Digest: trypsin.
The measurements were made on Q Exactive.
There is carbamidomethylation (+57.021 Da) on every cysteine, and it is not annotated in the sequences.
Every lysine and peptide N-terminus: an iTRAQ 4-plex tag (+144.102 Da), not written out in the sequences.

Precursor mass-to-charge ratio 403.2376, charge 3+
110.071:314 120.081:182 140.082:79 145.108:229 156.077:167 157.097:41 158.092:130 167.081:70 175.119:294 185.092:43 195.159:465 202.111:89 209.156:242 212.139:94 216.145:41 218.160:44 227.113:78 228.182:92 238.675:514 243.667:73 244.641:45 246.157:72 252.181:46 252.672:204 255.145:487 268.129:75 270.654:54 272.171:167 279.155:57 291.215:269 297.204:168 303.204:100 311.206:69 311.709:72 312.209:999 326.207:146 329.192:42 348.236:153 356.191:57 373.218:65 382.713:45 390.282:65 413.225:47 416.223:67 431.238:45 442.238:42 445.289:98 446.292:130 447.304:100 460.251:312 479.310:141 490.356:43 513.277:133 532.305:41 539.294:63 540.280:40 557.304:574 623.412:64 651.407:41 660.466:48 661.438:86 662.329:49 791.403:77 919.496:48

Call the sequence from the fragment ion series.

For precursor m/z 403.2376 and charge 3+: neutral mass 1206.691 Da.

The y series goes from the C-terminus, and its starting value is water plus a proton (19.018):
y1 175.119: +156.101 = R
y2 272.171: +97.052 = P
y3 373.218: +101.047 = T
y4 460.251: +87.033 = S
y5 557.304: +97.053 = P
y7 791.403: +234.099 = possibly A + Y, or F + S, or H + P (order not shown)
Remaining mass between the last y ion and MH+: 416.30 = K(+144.10) with the terminal +144.10

Reading, N- to C-terminus: K<234.099>PSTPR (unresolved stretches are given as masses).

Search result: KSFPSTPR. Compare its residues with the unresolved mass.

Gap 234.099 -> SF (234.100)
Total: 1206.696 Da calculated, 1206.691 Da from the precursor.

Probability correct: 0.99
What each peak is:
120.081	immonium F
145.108	tag ion
158.092	y1-NH3
175.119	y1
209.156	b1^2
243.667	b2-H2O^2
252.672	b2^2
255.145	y2-NH3
272.171	y2
279.155	y5^2
326.207	b3^2
356.191	y3-NH3
373.218	y3
442.238	y4-H2O
460.251	y4
539.294	y5-H2O
540.280	y5-NH3
557.304	y5
623.412	a3
651.407	b3
791.403	y7